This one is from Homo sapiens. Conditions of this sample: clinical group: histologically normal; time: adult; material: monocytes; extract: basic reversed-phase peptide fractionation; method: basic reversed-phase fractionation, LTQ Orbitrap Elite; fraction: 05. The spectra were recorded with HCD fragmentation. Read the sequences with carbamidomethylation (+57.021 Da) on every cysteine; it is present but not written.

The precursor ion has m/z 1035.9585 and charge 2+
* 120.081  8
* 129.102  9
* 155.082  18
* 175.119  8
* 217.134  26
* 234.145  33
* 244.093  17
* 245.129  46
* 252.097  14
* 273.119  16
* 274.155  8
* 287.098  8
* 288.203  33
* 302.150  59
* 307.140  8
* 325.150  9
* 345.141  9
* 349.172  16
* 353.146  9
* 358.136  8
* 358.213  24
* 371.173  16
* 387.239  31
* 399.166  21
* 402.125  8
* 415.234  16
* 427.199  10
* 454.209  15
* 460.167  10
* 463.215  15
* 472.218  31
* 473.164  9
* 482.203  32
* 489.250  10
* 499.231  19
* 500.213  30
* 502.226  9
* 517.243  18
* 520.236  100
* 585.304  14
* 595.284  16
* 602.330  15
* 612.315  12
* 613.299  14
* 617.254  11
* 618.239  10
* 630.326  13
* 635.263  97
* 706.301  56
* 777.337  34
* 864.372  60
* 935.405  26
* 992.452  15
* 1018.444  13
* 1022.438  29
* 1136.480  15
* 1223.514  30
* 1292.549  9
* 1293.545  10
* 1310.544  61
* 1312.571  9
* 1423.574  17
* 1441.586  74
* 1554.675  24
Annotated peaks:
234.145,y2 +SK
349.172,y3 +D
463.215,y4 +N
520.236,y5 +G
635.263,y6 +N(deam)
706.301,y7 +A
777.337,y8 +A
864.372,y9 +S
935.405,y10 +A
1022.438,y11 +S
1136.480,y12 +N
1223.514,y13 +S
1310.544,y14 +S
1441.586,y15 +M
1554.675,y16 +I
273.119,b3 +TNG
517.243,b5 +PF
630.326,b6 +I
129.102,y1-H2O
502.226,y5-H2O
617.254,y6-H2O
618.239,y6-NH3
1423.574,y15-H2O
353.146,b4-NH3
499.231,b5-H2O
500.213,b5-NH3
612.315,b6-H2O
613.299,b6-NH3
489.250,a5
602.330,a6
155.082,internal GP
217.134,internal PF-CO
244.093,internal AN(deam)G
245.129,internal PF
287.098,internal N(deam)GN
302.150,internal GPF
345.141,internal SAAN(deam)
358.136,internal AN(deam)GN
358.213,internal PFI
402.125,internal N(deam)GND
415.234,internal GPFI
120.081,immonium F
Candidates:
1. TNGPFIMSSNSASAAN(deam)GNDSK [0.99]
PTMs: deamidation on N16 | Formula: C83H131N25O35S | Calculated monoisotopic mass: 2069.8960 Da | Intensity explained: 77% | Bond coverage: 16 of 20 | Protein match: Polypyrimidine tract-binding protein 1 (PTBP1, P26599)